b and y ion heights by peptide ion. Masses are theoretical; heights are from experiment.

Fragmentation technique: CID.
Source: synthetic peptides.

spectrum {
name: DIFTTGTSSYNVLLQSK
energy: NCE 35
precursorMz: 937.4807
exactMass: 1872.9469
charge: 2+
# mz	relative abundance	annotation
362.203	149	y3
376.187	63	b3
475.287	238	y4
477.234	88	b4
526.293	5	y9^2
578.282	52	b5
588.372	470	y5
620.333	15	y11^2
635.304	85	b6
648.843	42	y12^2
687.440	115	y6
699.367	46	y13^2
736.351	175	b7
749.891	346	y14^2
801.483	292	y7
823.383	782	b8
823.425	782	y15^2
879.967	24	y16^2
910.415	280	b9
964.546	306	y8
1051.578	1000	y9
1073.479	65	b10
1138.610	601	y10
1187.521	60	b11
1239.658	331	y11
1286.590	354	b12
1296.679	684	y12
1397.727	366	y13
1399.674	247	b13
1498.775	152	y14
1512.758	235	b14
1640.817	241	b15
1727.849	61	b16
}

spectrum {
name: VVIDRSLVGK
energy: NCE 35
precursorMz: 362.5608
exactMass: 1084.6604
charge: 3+
# mz	relative abundance	annotation
147.113	5	y1
152.105	1	y3^2
199.144	423	b2
204.134	9	y2
252.163	1	y5^2
292.182	5	b5^2
303.203	26	y3
312.228	11	b3
330.214	39	y6^2
335.698	4	b6^2
392.240	10	b7^2
416.287	5	y4
427.255	2	b4
441.774	3	b8^2
444.269	1000	y8^2
470.285	7	b9^2
493.803	361	y9^2
503.319	15	y5
583.356	1	b5
659.420	1	y6
670.388	4	b6
774.447	1	y7
783.472	3	b7
939.562	1	b9
}

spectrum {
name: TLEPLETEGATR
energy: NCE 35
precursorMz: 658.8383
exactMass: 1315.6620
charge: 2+
# mz	relative abundance	annotation
215.139	117	b2
276.167	32	y2
344.182	208	b3
347.204	12	y3
382.183	1	y7^2
404.225	54	y4
438.725	7	y8^2
441.234	9	b4
487.251	342	y9^2
533.268	60	y5
551.772	396	y10^2
554.318	33	b5
608.314	5	y11^2
634.315	124	y6
683.361	52	b6
763.358	71	y7
784.409	14	b7
876.442	22	y8
913.451	23	b8
970.473	9	b9
973.495	1000	y9
1041.510	21	b10
1102.537	192	y10
1142.558	7	b11
1215.622	1	y11
}

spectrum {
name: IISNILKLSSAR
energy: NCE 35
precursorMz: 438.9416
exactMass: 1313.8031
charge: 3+
# mz	relative abundance	annotation
167.098	1	y3^2
175.119	1	y1
227.175	69	b2
246.156	2	y2
267.156	4	y5^2
314.207	2	b3
331.203	12	y6^2
333.188	14	y3
387.745	14	y7^2
391.760	3	b7^2
420.220	25	y4
428.250	12	b4
444.287	2	y8^2
448.302	3	b8^2
491.818	6	b9^2
501.309	12	y9^2
533.304	23	y5
541.334	7	b5
544.825	1000	y10^2
601.367	144	y11^2
654.419	6	b6
661.399	4	y6
774.483	2	y7
782.513	4	b7
887.567	1	y8
895.598	1	b8
982.630	1	b9
}

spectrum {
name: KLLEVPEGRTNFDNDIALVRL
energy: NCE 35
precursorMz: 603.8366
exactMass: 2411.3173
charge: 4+
# mz	relative abundance	annotation
194.139	1	y3^2
242.186	2	b2
250.681	14	y4^2
286.200	25	y5^2
288.203	17	y2
292.194	1	b5^2
340.721	2	b6^2
341.538	2	b9^3
342.742	24	y6^2
355.270	2	b3
375.221	1	b10^3
387.271	124	y3
400.255	3	y7^2
405.242	3	b7^2
413.235	3	b11^3
433.753	2	b8^2
457.277	5	y8^2
462.258	2	b12^3
484.313	8	b4
500.355	162	y4
500.600	162	b13^3
511.803	9	b9^2
514.790	3	y9^2
516.283	8	y13^3
535.290	3	y14^3
562.327	7	b10^2
571.393	652	y5
576.957	96	b15^3
583.381	36	b5
588.325	6	y10^2
610.655	7	y16^3
619.349	13	b11^2
643.678	3	y17^3
676.025	47	b18^3
680.434	4	b6
684.477	34	y6
686.692	5	y18^3
692.883	51	b12^2
709.048	42	b19^3
724.387	6	y19^3
750.396	55	b13^2
799.504	10	y7
802.431	3	y14^2
807.418	37	b14^2
809.477	9	b7
864.931	1000	b15^2
913.547	15	y8
915.479	3	y16^2
921.473	163	b16^2
956.992	139	b17^2
1013.534	15	b18^2
1022.599	1	b9
1028.573	1	y9
1029.534	1	y18^2
1086.076	1	y19^2
1123.647	1	b10
1175.642	1	y10
}

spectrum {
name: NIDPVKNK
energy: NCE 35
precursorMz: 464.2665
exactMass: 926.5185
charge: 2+
# mz	relative abundance	annotation
147.113	9	y1
228.134	375	b2
261.156	52	y2
293.190	31	y5^2
343.161	230	b3
350.703	53	y6^2
389.251	26	y3
391.214	2	b7^2
407.245	116	y7^2
440.214	28	b4
488.319	11	y4
539.282	17	b5
585.372	792	y5
667.377	12	b6
700.399	1000	y6
781.420	34	b7
813.483	6	y7
}

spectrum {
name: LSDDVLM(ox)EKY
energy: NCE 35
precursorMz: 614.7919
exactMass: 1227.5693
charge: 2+
# mz	relative abundance	annotation
182.081	88	y1
201.123	196	b2
310.176	197	y2
316.150	80	b3
350.173	2	y5^2
431.177	289	b4
439.219	265	y3
457.220	13	y7^2
514.734	381	y8^2
524.255	408	b9^2
530.246	654	b5
558.250	114	y9^2
586.254	845	y4
643.330	439	b6
699.338	1000	y5
790.365	267	b7
798.407	334	y6
913.434	278	y7
919.408	390	b8
1028.460	840	y8
1047.503	485	b9
1115.493	298	y9
}

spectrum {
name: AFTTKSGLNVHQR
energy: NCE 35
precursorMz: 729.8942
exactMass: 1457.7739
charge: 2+
# mz	relative abundance	annotation
219.113	9	b2
303.178	73	y2
318.671	4	b6^2
320.160	30	b3
347.182	24	b7^2
412.230	10	y7^2
421.208	12	b4
440.236	212	y3
455.746	41	y8^2
510.280	19	b10^2
519.794	159	y9^2
539.305	102	y4
549.303	57	b5
570.318	86	y10^2
620.841	260	y11^2
636.335	147	b6
653.348	192	y5
693.357	116	b7
694.376	219	y12^2
766.432	99	y6
806.441	91	b8
823.453	385	y7
910.485	1000	y8
920.484	29	b9
1019.552	97	b10
1038.580	176	y9
1139.628	68	y10
1156.611	109	b11
1240.676	43	y11
1284.670	81	b12
}

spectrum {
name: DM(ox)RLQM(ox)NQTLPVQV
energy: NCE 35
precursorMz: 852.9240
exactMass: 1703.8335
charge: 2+
# mz	relative abundance	annotation
246.145	21	y2
263.070	1	b2
345.213	8	y3
419.171	11	b3
442.266	482	y4
461.199	2	b7^2
525.229	11	b8^2
532.255	15	b4
555.350	50	y5
575.753	16	b9^2
632.295	17	b10^2
656.398	29	y6
660.313	21	b5
680.821	28	b11^2
730.355	47	b12^2
784.456	38	y7
794.385	311	b13^2
807.349	48	b6
898.499	11	y8
921.392	15	b7
1045.535	14	y9
1049.450	33	b8
1150.498	57	b9
1173.593	18	y10
1263.582	1000	b10
1286.677	8	y11
1360.635	3	b11
1442.778	5	y12
1459.703	81	b12
}

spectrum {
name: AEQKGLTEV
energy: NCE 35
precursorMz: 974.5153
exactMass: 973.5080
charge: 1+
# mz	relative abundance	annotation
329.146	115	b3
348.177	6	y3
457.241	92	b4
461.261	2	y4
514.262	159	b5
518.282	6	y5
627.346	719	b6
646.377	459	y6
728.394	608	b7
774.436	352	y7
857.436	1000	b8
903.478	34	y8
}

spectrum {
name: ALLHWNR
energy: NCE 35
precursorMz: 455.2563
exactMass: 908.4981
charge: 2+
# mz	relative abundance	annotation
175.119	27	y1
185.128	144	b2
289.162	99	y2
298.213	59	b3
306.654	650	y4^2
363.196	1000	y5^2
368.200	4	b6^2
419.738	137	y6^2
435.271	226	b4
475.241	615	y3
612.300	683	y4
621.351	64	b5
725.384	339	y5
735.394	28	b6
838.468	2	y6
}

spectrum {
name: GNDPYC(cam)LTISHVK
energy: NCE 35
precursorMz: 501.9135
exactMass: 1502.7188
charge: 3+
# mz	relative abundance	annotation
147.113	2	y1
172.072	64	b2
192.124	1	y3^2
235.640	2	y4^2
246.181	5	y2
287.099	90	b3
292.182	10	y5^2
342.706	14	y6^2
383.240	4	y3
384.151	3	b4
399.248	12	y7^2
470.272	22	y4
479.263	30	y8^2
547.215	3	b5
560.795	232	y9^2
583.356	20	y5
609.321	838	y10^2
629.780	5	b11^2
666.834	1000	y11^2
684.404	14	y6
707.245	6	b6
723.856	3	y12^2
797.488	4	y7
820.329	3	b7
921.377	1	b8
957.519	2	y8
1034.461	1	b9
1120.582	1	y9
1121.493	1	b10
}